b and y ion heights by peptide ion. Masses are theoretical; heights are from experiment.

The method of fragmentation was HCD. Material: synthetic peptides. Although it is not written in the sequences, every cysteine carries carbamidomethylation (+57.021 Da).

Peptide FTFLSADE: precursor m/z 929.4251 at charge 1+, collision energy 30
x 148.06 | ab 12 | id y1 / x 249.12 | ab 100 | id b2 / x 263.09 | ab 53 | id y2 / x 334.12 | ab 18 | id y3 / x 396.19 | ab 85 | id b3 / x 421.16 | ab 24 | id y4 / x 509.28 | ab 18 | id b4 / x 534.24 | ab 32 | id y5 / x 596.31 | ab 12 | id b5 / x 681.31 | ab 12 | id y6

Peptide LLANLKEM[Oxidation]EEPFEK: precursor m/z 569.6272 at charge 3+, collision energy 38
x 147.11 | ab 27 | id y1 / x 227.18 | ab 39 | id b2 / x 276.16 | ab 21 | id y2 / x 298.21 | ab 13 | id b3 / x 423.22 | ab 16 | id y3 / x 520.28 | ab 100 | id y4 / x 591.77 | ab 10 | id y9 2+ / x 649.32 | ab 17 | id y5 / x 705.33 | ab 4 | id y11 2+ / x 778.36 | ab 15 | id y6
x 925.40 | ab 16 | id y7 / x 1054.44 | ab 28 | id y8

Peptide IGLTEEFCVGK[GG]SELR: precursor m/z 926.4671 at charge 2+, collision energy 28
x 171.11 | ab 10 | id b2 / x 175.12 | ab 19 | id y1 / x 284.20 | ab 12 | id b3 / x 288.20 | ab 19 | id y2 / x 385.24 | ab 14 | id b4 / x 417.25 | ab 10 | id y3 / x 504.28 | ab 44 | id y4 / x 514.29 | ab 9 | id b5 / x 531.77 | ab 1 | id y8 2+ / x 605.31 | ab 2 | id y9 2+
x 643.33 | ab 13 | id b6 / x 669.83 | ab 2 | id y10 2+ / x 734.35 | ab 2 | id y11 2+ / x 746.42 | ab 16 | id y5 / x 784.87 | ab 10 | id y12 2+ / x 790.40 | ab 7 | id b7 / x 803.44 | ab 100 | id y6 / x 841.41 | ab 3 | id y13 2+ / x 902.51 | ab 35 | id y7 / x 950.43 | ab 5 | id b8
x 1049.50 | ab 5 | id b9 / x 1062.54 | ab 52 | id y8 / x 1106.52 | ab 1 | id b10 / x 1209.60 | ab 36 | id y9 / x 1338.65 | ab 19 | id y10 / x 1348.66 | ab 3 | id b11 / x 1467.69 | ab 8 | id y11 / x 1568.74 | ab 2 | id y12

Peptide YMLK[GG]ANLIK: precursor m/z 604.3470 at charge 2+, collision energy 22
x 147.11 | ab 30 | id y1 / x 260.20 | ab 14 | id y2 / x 295.11 | ab 59 | id b2 / x 373.28 | ab 6 | id y3 / x 408.20 | ab 11 | id b3 / x 457.30 | ab 72 | id y7 2+ / x 487.32 | ab 15 | id y4 / x 522.82 | ab 28 | id y8 2+ / x 558.36 | ab 40 | id y5 / x 650.33 | ab 21 | id b4
x 721.37 | ab 8 | id b5 / x 800.50 | ab 51 | id y6 / x 835.41 | ab 3 | id b6 / x 913.58 | ab 100 | id y7 / x 948.50 | ab 16 | id b7 / x 1044.62 | ab 9 | id y8 / x 1061.58 | ab 27 | id b8

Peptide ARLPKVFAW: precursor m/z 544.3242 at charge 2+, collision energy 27
x 205.10 | ab 59 | id y1 / x 228.15 | ab 10 | id b2 / x 276.13 | ab 58 | id y2 / x 283.69 | ab 2 | id b5 2+ / x 333.23 | ab 6 | id b6 2+ / x 341.23 | ab 16 | id b3 / x 406.76 | ab 26 | id b7 2+ / x 423.20 | ab 13 | id y3 / x 438.28 | ab 3 | id b4 / x 442.28 | ab 100 | id b8 2+
x 522.27 | ab 2 | id y4 / x 566.38 | ab 27 | id b5 / x 665.45 | ab 40 | id b6 / x 747.42 | ab 4 | id y6 / x 812.51 | ab 34 | id b7 / x 860.50 | ab 3 | id y7 / x 883.55 | ab 20 | id b8

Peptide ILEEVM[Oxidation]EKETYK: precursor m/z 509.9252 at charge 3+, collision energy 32
x 147.11 | ab 36 | id y1 / x 227.18 | ab 33 | id b2 / x 310.18 | ab 22 | id y2 / x 356.22 | ab 2 | id b3 / x 411.22 | ab 21 | id y3 / x 472.72 | ab 21 | id y7 2+ / x 522.26 | ab 48 | id y8 2+ / x 540.27 | ab 18 | id y4 / x 586.78 | ab 36 | id y9 2+ / x 651.30 | ab 100 | id y10 2+
x 668.36 | ab 24 | id y5 / x 707.84 | ab 88 | id y11 2+ / x 797.40 | ab 31 | id y6 / x 944.44 | ab 43 | id y7 / x 1043.51 | ab 20 | id y8 / x 1172.55 | ab 12 | id y9 / x 1301.59 | ab 2 | id y10

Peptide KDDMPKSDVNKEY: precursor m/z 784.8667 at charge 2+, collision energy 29
x 244.13 | ab 14 | id b2 / x 359.16 | ab 18 | id b3 / x 439.22 | ab 9 | id y3 / x 490.20 | ab 18 | id b4 / x 553.26 | ab 9 | id y4 / x 605.79 | ab 5 | id y10 2+ / x 629.81 | ab 50 | id b11 2+ / x 652.33 | ab 9 | id y5 / x 663.31 | ab 5 | id y11 2+ / x 694.33 | ab 100 | id b12 2+
x 720.82 | ab 9 | id y12 2+ / x 767.36 | ab 14 | id y6 / x 917.40 | ab 9 | id b8 / x 1016.47 | ab 18 | id b9 / x 1079.54 | ab 27 | id y9 / x 1130.51 | ab 18 | id b10 / x 1210.58 | ab 9 | id y10 / x 1258.61 | ab 9 | id b11

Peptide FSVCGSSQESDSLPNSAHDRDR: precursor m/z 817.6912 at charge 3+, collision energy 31
x 175.12 | ab 39 | id y1 / x 235.11 | ab 26 | id b2 / x 385.19 | ab 4 | id y6 2+ / x 446.25 | ab 10 | id y3 / x 534.25 | ab 22 | id y9 2+ / x 634.31 | ab 44 | id y11 2+ / x 735.34 | ab 19 | id y13 2+ / x 799.86 | ab 24 | id y14 2+ / x 856.40 | ab 7 | id y7 / x 863.89 | ab 11 | id y15 2+
x 907.41 | ab 31 | id y16 2+ / x 950.92 | ab 29 | id y17 2+ / x 970.44 | ab 15 | id y8 / x 979.43 | ab 100 | id y18 2+ / x 1059.45 | ab 76 | id y19 2+ / x 1108.98 | ab 19 | id y20 2+

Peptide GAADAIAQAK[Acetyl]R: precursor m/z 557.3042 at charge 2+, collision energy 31
x 129.07 | ab 12 | id b2 / x 175.12 | ab 7 | id y1 / x 200.10 | ab 10 | id b3 / x 315.13 | ab 18 | id b4 / x 345.22 | ab 5 | id y2 / x 364.72 | ab 1 | id y6 2+ / x 386.17 | ab 19 | id b5 / x 416.26 | ab 12 | id y3 / x 499.25 | ab 5 | id b6 / x 544.32 | ab 25 | id y4
x 570.29 | ab 2 | id b7 / x 615.36 | ab 100 | id y5 / x 728.44 | ab 40 | id y6 / x 799.48 | ab 20 | id y7 / x 914.51 | ab 15 | id y8 / x 985.54 | ab 4 | id y9

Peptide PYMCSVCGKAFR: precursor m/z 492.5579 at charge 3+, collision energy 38
x 175.12 | ab 53 | id y1 / x 261.12 | ab 32 | id b2 / x 322.19 | ab 12 | id y2 / x 369.69 | ab 18 | id y6 2+ / x 392.16 | ab 10 | id b3 / x 393.22 | ab 33 | id y3 / x 419.22 | ab 5 | id y7 2+ / x 462.74 | ab 8 | id y8 2+ / x 521.32 | ab 11 | id y4 / x 542.75 | ab 23 | id y9 2+
x 578.34 | ab 52 | id y5 / x 608.28 | ab 7 | id y10 2+ / x 689.81 | ab 2 | id y11 2+ / x 738.37 | ab 100 | id y6 / x 837.44 | ab 30 | id y7 / x 924.47 | ab 58 | id y8 / x 1084.50 | ab 44 | id y9 / x 1215.54 | ab 5 | id y10